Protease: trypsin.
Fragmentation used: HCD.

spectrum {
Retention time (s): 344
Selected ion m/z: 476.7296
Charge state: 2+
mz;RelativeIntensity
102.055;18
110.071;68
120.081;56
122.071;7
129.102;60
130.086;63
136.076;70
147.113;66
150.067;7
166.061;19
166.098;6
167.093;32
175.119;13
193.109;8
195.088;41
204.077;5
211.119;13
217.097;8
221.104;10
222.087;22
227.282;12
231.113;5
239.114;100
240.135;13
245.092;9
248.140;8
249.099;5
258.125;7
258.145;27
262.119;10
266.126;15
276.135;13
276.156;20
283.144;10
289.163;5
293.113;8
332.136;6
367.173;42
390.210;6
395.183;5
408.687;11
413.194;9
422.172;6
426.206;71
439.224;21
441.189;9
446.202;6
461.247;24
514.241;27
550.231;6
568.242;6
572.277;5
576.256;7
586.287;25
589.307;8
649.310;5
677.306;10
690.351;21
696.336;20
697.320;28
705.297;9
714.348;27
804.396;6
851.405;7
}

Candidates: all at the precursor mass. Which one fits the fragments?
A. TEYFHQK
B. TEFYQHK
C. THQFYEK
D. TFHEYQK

C (THQFYEK). Compare the matched b and y ions: 3 for A, 3 for B, 11 for C and 3 for D.

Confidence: 99%
Annotation:
| m/z | ion |
|---|---|
| 102.06 | immonium E |
| 110.07 | immonium H |
| 120.08 | immonium F |
| 129.10 | y1-H2O+ |
| 130.09 | y1-NH3+ |
| 136.08 | immonium Y |
| 147.11 | y1+ |
| 211.12 | a2+ |
| 221.10 | b2-H2O+ |
| 239.11 | b2+ |
| 248.14 | internal-QF-CO |
| 258.15 | y2-H2O+ |
| 266.13 | internal-HQ |
| 276.14 | internal-QF |
| 276.16 | y2+ |
| 293.11 | internal-YE |
| 367.17 | b3+ |
| 413.19 | internal-HQF |
| 426.21 | y6++ |
| 439.22 | y3+ |
| 514.24 | b4+ |
| 568.24 | internal-QFYE |
| 576.26 | internal-HQFY |
| 586.29 | y4+ |
| 649.31 | a5+ |
| 677.31 | b5+ |
| 696.34 | y5-H2O+ |
| 697.32 | y5-NH3+ |
| 714.35 | y5+ |
| 851.41 | y6+ |